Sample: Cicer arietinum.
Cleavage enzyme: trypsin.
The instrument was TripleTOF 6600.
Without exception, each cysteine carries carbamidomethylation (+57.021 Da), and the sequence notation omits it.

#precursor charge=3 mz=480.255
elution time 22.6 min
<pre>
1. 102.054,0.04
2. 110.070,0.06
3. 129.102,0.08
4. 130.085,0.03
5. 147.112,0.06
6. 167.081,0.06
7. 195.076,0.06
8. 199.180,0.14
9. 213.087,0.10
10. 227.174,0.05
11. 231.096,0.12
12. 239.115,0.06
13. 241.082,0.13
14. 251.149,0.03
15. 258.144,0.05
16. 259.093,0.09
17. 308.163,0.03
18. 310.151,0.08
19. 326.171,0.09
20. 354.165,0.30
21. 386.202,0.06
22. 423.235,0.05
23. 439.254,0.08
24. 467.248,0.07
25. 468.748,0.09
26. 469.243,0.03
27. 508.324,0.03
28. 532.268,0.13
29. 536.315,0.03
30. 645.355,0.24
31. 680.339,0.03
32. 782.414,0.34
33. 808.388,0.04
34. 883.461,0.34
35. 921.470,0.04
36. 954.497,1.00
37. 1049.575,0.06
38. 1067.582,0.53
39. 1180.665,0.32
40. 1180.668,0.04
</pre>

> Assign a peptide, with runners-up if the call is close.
{"EELLATHLEQQK": 0.99}

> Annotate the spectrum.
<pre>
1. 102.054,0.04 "a1"
2. 110.070,0.06 "H immonium"
3. 129.102,0.08 "y1-H2O"
4. 130.085,0.03 "y1-NH3"
5. 147.112,0.06 "y1"
6. 167.081,0.06 "?"
7. 195.076,0.06 "?"
8. 199.180,0.14 "int LL-CO"
9. 213.087,0.10 "?"
10. 227.174,0.05 "int LL"
11. 231.096,0.12 "a2"
12. 239.115,0.06 "int TH"
13. 241.082,0.13 "b2-H2O"
14. 251.149,0.03 "int HL"
15. 258.144,0.05 "y2-NH3"
16. 259.093,0.09 "b2"
17. 308.163,0.03 "?"
18. 310.151,0.08 "int ATH"
19. 326.171,0.09 "?"
20. 354.165,0.30 "b3-H2O"
21. 386.202,0.06 "y3-NH3"
22. 423.235,0.05 "int LATH"
23. 439.254,0.08 "?"
24. 467.248,0.07 "b4-H2O"
25. 468.748,0.09 "y8-H2O^2"
26. 469.243,0.03 "y8-NH3^2"
27. 508.324,0.03 "?"
28. 532.268,0.13 "y4"
29. 536.315,0.03 "?"
30. 645.355,0.24 "y5"
31. 680.339,0.03 "?"
32. 782.414,0.34 "y6"
33. 808.388,0.04 "?"
34. 883.461,0.34 "y7"
35. 921.470,0.04 "?"
36. 954.497,1.00 "y8"
37. 1049.575,0.06 "y9-H2O"
38. 1067.582,0.53 "y9"
39. 1180.665,0.32 "?"
40. 1180.668,0.04 "y10"
</pre>

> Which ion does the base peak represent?
You are looking at y8 at m/z 954.497, which corresponds to the last 8 residues (ATHLEQQK), charge 1+.